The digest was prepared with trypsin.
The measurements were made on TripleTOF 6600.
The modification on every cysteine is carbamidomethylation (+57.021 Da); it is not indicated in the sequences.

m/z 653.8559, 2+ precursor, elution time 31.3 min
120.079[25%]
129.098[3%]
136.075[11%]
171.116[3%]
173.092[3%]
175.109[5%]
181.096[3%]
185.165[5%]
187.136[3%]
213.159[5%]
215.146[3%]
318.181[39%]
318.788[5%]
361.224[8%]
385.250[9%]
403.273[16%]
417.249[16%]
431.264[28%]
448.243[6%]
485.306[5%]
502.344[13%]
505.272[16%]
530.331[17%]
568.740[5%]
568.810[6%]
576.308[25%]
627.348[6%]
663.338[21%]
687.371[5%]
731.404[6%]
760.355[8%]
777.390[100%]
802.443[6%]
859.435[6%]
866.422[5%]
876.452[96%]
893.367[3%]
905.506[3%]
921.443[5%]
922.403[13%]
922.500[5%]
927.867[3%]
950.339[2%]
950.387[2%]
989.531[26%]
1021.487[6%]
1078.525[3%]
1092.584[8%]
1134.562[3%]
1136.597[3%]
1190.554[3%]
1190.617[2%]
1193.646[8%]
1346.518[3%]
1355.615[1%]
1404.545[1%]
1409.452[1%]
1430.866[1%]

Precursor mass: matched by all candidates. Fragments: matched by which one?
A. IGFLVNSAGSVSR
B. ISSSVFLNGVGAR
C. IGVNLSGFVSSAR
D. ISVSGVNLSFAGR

A.

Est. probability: 0.99
Peak annotations: 120.079 -> immonium F; 171.116 -> b(2)+; 185.165 -> int. LV-CO; 213.159 -> int. LV; 318.181 -> b(3)+; 361.224 -> y(3)+; 417.249 -> int. GFLV; 431.264 -> b(4)+; 448.243 -> y(4)+; 505.272 -> y(5)+; 530.331 -> b(5)+; 568.810 -> y(11)++; 576.308 -> y(6)+; 627.348 -> b(6)-NH3+; 663.338 -> y(7)+; 731.404 -> b(7)+; 760.355 -> y(8)-NH3+; 777.390 -> y(8)+; 802.443 -> b(8)+; 859.435 -> y(9)-NH3+; 876.452 -> y(9)+; 989.531 -> y(10)+; 1136.597 -> y(11)+; 1193.646 -> y(12)+